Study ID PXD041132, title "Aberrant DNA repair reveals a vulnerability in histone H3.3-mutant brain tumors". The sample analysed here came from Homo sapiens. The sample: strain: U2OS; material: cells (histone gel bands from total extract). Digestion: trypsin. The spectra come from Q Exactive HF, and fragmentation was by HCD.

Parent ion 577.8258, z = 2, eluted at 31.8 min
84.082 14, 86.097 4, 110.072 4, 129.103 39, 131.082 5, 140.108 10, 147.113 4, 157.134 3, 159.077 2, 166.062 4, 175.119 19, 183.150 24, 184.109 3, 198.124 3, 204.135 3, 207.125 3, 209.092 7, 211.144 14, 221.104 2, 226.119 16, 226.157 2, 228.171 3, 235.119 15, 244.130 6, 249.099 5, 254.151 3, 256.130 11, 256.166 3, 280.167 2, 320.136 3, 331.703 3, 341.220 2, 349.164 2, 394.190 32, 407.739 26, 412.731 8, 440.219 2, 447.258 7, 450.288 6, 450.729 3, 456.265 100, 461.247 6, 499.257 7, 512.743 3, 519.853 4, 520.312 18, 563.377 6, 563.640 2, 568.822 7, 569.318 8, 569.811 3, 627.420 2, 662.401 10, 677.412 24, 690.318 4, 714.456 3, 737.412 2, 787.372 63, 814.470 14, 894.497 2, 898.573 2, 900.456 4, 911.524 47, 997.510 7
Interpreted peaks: 175.119 is y1, 450.288 is y3, 677.412 is y5, 814.470 is y6, 407.739 is y6++, 911.524 is y7, 456.265 is y7++, 520.312 is y8++, 244.130 is b2, 894.497 is y7-NH3, 226.119 is b2-H2O, 568.822 is prec-H2O++, 569.318 is prec-NH3++, 207.125 is PH-CO internal, 226.157 is KP internal, 235.119 is PH internal, 349.164 is PHN internal, 737.412 is PHNIFK internal, 84.082 is imm. K-NH3, 86.097 is imm. L/I, 110.072 is imm. H
Peptide: DKPHNIFKR
Assignment confidence: secure
Modified residues: none; Monoisotopic mass: 1153.6356 Da; Error: +1.2 ppm; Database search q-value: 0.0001; Protein: DnaJ homolog subfamily B member 1 (DNAJB1, P25685)